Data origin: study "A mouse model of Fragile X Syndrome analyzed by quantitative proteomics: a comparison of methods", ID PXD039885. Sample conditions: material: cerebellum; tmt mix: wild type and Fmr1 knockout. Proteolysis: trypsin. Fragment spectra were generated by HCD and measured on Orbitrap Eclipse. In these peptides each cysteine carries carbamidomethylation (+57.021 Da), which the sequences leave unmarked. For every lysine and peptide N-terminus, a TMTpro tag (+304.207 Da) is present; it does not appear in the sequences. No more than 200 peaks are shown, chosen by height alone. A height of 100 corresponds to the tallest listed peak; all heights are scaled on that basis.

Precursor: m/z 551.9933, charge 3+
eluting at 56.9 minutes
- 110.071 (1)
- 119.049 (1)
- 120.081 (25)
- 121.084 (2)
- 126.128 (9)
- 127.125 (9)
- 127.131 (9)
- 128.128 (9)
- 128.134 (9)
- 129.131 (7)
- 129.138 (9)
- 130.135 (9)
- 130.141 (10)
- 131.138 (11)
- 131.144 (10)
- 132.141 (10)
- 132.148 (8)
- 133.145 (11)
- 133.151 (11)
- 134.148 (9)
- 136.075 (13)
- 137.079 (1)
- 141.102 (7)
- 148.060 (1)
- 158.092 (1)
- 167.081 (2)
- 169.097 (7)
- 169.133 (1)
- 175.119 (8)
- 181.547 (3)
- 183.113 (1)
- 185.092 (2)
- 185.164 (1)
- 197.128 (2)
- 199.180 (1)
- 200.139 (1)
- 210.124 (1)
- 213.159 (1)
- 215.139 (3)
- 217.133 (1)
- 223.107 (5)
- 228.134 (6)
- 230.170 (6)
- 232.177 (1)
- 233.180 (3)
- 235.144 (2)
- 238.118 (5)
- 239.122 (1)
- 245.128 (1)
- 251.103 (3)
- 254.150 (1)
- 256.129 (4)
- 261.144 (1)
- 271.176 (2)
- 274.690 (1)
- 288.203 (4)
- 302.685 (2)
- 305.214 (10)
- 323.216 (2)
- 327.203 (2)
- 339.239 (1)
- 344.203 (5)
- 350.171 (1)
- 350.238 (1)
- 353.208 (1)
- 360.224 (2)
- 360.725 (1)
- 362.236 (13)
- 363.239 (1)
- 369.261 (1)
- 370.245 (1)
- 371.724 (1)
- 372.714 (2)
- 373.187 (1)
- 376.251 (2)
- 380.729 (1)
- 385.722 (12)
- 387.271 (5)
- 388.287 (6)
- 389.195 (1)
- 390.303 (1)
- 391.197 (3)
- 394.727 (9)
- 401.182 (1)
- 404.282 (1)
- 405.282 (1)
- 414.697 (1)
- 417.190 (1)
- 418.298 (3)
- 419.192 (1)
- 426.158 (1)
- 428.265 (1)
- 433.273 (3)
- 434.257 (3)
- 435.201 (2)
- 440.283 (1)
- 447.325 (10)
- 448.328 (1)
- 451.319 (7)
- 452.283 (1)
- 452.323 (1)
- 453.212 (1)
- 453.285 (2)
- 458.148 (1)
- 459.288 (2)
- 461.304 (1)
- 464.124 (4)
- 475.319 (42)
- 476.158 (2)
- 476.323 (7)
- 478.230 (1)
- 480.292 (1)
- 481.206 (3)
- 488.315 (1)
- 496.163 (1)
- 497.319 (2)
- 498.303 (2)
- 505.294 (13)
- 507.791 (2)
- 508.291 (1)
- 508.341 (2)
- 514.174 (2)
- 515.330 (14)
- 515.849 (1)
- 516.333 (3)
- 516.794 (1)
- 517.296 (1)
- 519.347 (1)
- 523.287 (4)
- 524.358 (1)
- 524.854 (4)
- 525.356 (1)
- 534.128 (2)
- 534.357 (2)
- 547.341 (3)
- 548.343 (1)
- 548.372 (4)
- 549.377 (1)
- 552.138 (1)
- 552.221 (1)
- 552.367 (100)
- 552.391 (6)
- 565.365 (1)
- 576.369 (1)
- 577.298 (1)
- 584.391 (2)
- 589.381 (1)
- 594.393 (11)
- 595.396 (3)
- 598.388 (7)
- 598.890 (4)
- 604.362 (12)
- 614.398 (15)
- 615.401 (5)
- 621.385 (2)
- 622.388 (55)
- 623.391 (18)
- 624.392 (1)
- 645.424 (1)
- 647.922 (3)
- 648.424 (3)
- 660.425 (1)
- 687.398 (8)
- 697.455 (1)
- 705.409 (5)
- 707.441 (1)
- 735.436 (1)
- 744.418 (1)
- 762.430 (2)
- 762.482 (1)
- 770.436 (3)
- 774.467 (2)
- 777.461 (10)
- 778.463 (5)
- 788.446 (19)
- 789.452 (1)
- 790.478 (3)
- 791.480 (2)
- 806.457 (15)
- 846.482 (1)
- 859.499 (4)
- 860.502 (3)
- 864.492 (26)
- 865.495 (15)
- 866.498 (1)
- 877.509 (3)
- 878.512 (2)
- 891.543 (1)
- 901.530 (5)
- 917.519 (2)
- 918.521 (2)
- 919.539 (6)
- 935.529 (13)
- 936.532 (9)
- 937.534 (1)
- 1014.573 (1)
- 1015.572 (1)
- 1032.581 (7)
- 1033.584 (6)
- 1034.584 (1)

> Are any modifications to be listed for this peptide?
None.

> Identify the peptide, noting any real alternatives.
GLFPASYVQVIR
ID confidence: confident, 99%

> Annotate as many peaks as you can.
175.119 = y1, 288.203 = y2, 387.271 = y3, 515.330 = y4, 614.398 = y5, 777.461 = y6, 864.492 = y7, 935.529 = y8, 1032.581 = y9, 516.794 = y9++, 362.236 = b1, 475.319 = b2, 622.388 = b3, 790.478 = b5, 877.509 = b6, 158.092 = y1-NH3, 271.176 = y2-NH3, 369.261 = y3-H2O, 370.245 = y3-NH3, 497.319 = y4-H2O, 498.303 = y4-NH3, 846.482 = y7-H2O, 917.519 = y8-H2O, 1014.573 = y9-H2O, 507.791 = y9-H2O++, 859.499 = b6-H2O, 447.325 = a2, 594.393 = a3, 762.482 = a5, 141.102 = internal PA-CO, 169.097 = internal PA, 185.164 = internal VI-CO, 200.139 = internal VQ-CO, 213.159 = internal VI, 217.133 = internal FP-CO, 223.107 = internal SY-CO, 228.134 = internal VQ, 238.118 = internal PAS-H2O, 245.128 = internal FP, 251.103 = internal SY, 256.129 = internal PAS, 327.203 = internal VQV, 350.171 = internal SYV, 391.197 = internal YVQ, 419.192 = internal PASY, 440.283 = internal VQVI, 478.230 = internal SYVQ, 120.081 = imm(F), 136.075 = imm(Y), 305.214 = cleaved tag, 126.128 = tag reporter, 127.125 = tag reporter, 127.131 = tag reporter, 128.128 = tag reporter, 128.134 = tag reporter, 129.131 = tag reporter, 129.138 = tag reporter, 130.135 = tag reporter, 130.141 = tag reporter, 131.138 = tag reporter, 131.144 = tag reporter, 132.141 = tag reporter, 132.148 = tag reporter, 133.145 = tag reporter, 133.151 = tag reporter, 134.148 = tag reporter, 121.084 = imm(F) 13C, 137.079 = imm(Y) 13C, 239.122 = internal PAS-H2O 13C, 363.239 = b1 13C, 448.328 = a2 13C, 476.323 = b2 13C, 508.291 = y9-H2O++ 13C, 516.333 = y4 13C, 517.296 = y9++ 13C, 595.396 = a3 13C, 615.401 = y5 13C, 623.391 = b3 13C, 624.392 = b3 13C2, 778.463 = y6 13C, 791.480 = b5 13C, 860.502 = b6-H2O 13C, 865.495 = y7 13C, 866.498 = y7 13C2, 878.512 = b6 13C, 918.521 = y8-H2O 13C, 936.532 = y8 13C, 937.534 = y8 13C2, 1015.572 = y9-H2O 13C, 1033.584 = y9 13C, 1034.584 = y9 13C2

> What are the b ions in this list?
b1, b2, b3, b5 and b6.

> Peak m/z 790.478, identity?
m/z 790.478 is b5: the first 5 residues (GLFPA), charge 1+.

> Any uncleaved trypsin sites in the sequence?
Zero.